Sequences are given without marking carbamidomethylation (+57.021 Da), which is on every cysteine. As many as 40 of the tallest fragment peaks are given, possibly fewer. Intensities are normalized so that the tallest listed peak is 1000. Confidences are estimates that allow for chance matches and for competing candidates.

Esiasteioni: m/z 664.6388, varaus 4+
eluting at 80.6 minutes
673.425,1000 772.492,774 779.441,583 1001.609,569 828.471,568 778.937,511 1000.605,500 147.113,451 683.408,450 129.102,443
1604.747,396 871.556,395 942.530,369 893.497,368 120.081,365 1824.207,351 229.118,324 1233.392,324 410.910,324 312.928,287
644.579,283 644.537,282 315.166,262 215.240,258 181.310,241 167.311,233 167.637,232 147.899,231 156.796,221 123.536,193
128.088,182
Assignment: AEIKAAVQKLFEVEVEVVNTLVVK
Posterior probability: 90%
Not ruled out: nothing close
Chemical formula: C122H207N29O36; Calculated monoisotopic mass: 2654.5259 Da; Share of listed intensity explained: 63%; Backbone bonds with an ion: 7 of 23; Protein: Large ribosomal subunit protein uL23 (rplW, P0ADZ2); Organism: Escherichia coli; Measured neutral mass: 2654.526 Da
What each peak is:
immonium F: 120.081
y(1)-H2O: 129.102
y(1): 147.113
int EV: 229.118
int VNT: 315.166
y(6): 673.425
b(7): 683.408
y(7): 772.492
b(14)^2: 778.937
b(14)^2 M+1: 779.441
b(15)^2: 828.471
y(8): 871.556
b(17)^2: 942.530
y(9): 1000.605
y(9) M+1: 1001.609

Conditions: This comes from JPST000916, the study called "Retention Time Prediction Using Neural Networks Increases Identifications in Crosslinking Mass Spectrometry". The sample was sourced from Escherichia coli. Conditions of this sample: material: Fanconi anaemia monoubiquitin ligase complex; extract: SCX fractionation; fraction: SCX 25 to 28. Cleavage enzyme: trypsin. The measurements were made on Q Exactive.